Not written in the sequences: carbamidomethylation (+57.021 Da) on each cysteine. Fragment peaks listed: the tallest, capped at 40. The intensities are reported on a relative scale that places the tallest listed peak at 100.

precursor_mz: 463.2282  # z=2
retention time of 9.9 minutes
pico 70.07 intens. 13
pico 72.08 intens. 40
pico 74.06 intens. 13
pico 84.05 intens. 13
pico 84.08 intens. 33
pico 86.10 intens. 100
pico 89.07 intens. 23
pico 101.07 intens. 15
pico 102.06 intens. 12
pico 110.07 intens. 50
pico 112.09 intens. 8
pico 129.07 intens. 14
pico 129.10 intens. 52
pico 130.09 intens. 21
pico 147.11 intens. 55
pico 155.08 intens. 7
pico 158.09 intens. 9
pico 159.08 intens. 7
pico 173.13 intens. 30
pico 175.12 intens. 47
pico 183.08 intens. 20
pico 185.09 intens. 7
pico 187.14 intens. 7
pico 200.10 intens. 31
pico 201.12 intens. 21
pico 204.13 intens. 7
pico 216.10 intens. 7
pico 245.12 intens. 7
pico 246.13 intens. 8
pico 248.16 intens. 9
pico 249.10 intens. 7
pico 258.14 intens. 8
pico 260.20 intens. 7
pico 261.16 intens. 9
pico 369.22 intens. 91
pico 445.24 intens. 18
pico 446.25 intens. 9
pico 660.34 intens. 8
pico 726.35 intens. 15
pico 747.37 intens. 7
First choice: AQNQDPPR
Probability correct: 0.85
Other candidates: none found
Mass error: +0.5 ppm; Matched intensity: 30%; Neutral mass: 924.442 Da; Order not shown by the fragments: A1-Q2, N3-D5
Peak labels: y(1) 175.12 | y(3) 369.22 | y(6) 726.35 | b(2) 200.10 | y(1)-NH3 158.09 | b(2)-NH3 183.08 | immonium P 70.07 | immonium Q-NH3 84.05 | immonium Q 101.07 | immonium R-NH3 112.09

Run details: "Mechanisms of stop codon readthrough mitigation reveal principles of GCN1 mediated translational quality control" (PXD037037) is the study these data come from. Organisms in this study: Caenorhabditis elegans and Homo sapiens. Digest: trypsin. Acquisition details: instrument Q Exactive HF, fragmentation HCD.